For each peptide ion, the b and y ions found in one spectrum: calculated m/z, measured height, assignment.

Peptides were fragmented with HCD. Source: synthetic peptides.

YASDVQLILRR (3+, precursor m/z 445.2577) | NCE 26
175.119 20 y1
235.108 100 b2
399.769 20 y6^2+
449.303 110 y7^2+
506.817 60 y8^2+
550.333 999 y9^2+
585.851 619 y10^2+

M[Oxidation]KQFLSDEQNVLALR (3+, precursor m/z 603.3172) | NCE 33
175.119 200 y1
276.138 140 b2
288.203 110 y2
332.678 20 b5^2+
359.240 410 y3
376.194 10 b6^2+
404.196 100 b3
433.707 60 b7^2+
472.324 999 y4
498.229 50 b8^2+
551.265 160 b4
562.258 40 b9^2+
571.393 360 y5
619.280 40 b10^2+
664.349 160 b5
668.814 30 b11^2+
685.436 509 y6
751.381 60 b6
813.494 150 y7
866.408 90 b7
942.537 40 y8
995.450 50 b8
1057.564 30 y9
1123.509 20 b9
1144.596 50 y10
1237.552 20 b10

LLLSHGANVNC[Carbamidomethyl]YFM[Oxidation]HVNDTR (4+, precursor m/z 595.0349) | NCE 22
227.175 140 b2
276.167 120 y2
403.730 10 b8^2+
453.264 50 b9^2+
453.525 10 y10^3+
491.540 40 y11^3+
510.285 20 b10^2+
518.237 50 y8^2+
524.562 10 y12^3+
590.301 40 b11^2+
599.769 150 y9^2+
650.949 70 y16^3+
679.784 200 y10^2+
679.960 70 y17^3+
692.409 10 b7
717.655 999 y18^3+
736.806 270 y11^2+
755.349 220 y19^3+
786.340 10 y12^2+
806.452 90 b8
905.520 50 b9
907.391 20 y15^2+
1019.563 10 b10

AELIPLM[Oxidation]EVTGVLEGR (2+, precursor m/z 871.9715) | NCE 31
175.119 21 y1
201.087 697 b2
232.140 104 y2
314.171 989 b3
361.183 42 y3
427.255 62 b4
474.267 94 y4
553.779 31 y10^2+
573.336 21 y5
610.321 31 y11^2+
630.357 135 y6
658.848 603 y12^2+
715.390 94 y13^2+
731.405 302 y7
830.473 146 y8
959.516 198 y9
1106.551 177 y10
1219.635 52 y11
1316.688 999 y12
1429.772 31 y13

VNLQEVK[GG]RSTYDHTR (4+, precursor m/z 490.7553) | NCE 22
175.119 10 y1
207.116 20 y3^2+
214.119 240 b2
276.167 10 y2
327.203 60 b3
345.837 10 y8^3+
413.226 30 y3
459.573 40 y10^3+
502.587 100 y11^3+
518.252 30 y8^2+
528.253 20 y4
545.273 250 y12^3+
562.285 20 b13^3+
582.968 999 y13^3+
620.982 669 y14^3+
639.321 50 y9^2+
688.855 30 y10^2+
691.316 20 y5
753.376 130 y11^2+
817.406 80 y12^2+